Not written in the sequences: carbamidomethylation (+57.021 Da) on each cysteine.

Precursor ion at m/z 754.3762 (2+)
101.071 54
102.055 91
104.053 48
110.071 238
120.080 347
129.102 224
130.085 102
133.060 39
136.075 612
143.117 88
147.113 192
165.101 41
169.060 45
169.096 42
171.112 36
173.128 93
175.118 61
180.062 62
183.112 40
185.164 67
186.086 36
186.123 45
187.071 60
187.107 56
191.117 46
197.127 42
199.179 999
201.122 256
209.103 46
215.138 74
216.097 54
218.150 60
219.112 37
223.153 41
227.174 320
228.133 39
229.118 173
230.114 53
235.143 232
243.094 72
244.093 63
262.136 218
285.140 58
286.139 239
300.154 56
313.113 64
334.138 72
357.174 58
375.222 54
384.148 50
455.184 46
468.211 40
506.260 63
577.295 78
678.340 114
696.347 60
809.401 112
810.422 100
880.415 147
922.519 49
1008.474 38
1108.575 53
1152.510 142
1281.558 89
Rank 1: LIEGSGAAMTAMLDK
Confidence: almost certain
Chemical formula: C63H110N16O22S2 | Intensity explained: 41% | Backbone bonds with an ion: 10 of 14 | Residues the ladder does not order: G4-S5, G6-A7, A8-M9
Fragment assignments:
101.071 54 ?
102.055 91 Imm-E
104.053 48 Imm-M
110.071 238 ?
120.080 347 ?
129.102 224 y1-H2O
130.085 102 y1-NH3
133.060 39 ?
136.075 612 ?
143.117 88 ?
147.113 192 y1
165.101 41 ?
169.060 45 ?
169.096 42 ?
171.112 36 ?
173.128 93 ?
175.118 61 ?
180.062 62 ?
183.112 40 ?
185.164 67 ?
186.086 36 ?
186.123 45 ?
187.071 60 ?
187.107 56 ?
191.117 46 ?
197.127 42 ?
199.179 999 a2
201.122 256 ?
209.103 46 ?
215.138 74 ?
216.097 54 int. SGA
218.150 60 ?
219.112 37 ?
223.153 41 ?
227.174 320 b2
228.133 39 ?
229.118 173 ?
230.114 53 ?
235.143 232 ?
243.094 72 ?
244.093 63 ?
262.136 218 y2
285.140 58 ?
286.139 239 ?
300.154 56 int. IEG
313.113 64 ?
334.138 72 ?
357.174 58 ?
375.222 54 y3
384.148 50 ?
455.184 46 ?
468.211 40 ?
506.260 63 y4
577.295 78 y5
678.340 114 y6
696.347 60 ?
809.401 112 ?
810.422 100 ?
880.415 147 y8
922.519 49 ?
1008.474 38 y10
1108.575 53 ?
1152.510 142 y12
1281.558 89 y13

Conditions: The protease used was trypsin. Instrument used: Q Exactive. Charge deconvolution was applied to those fragments whose charge was readable.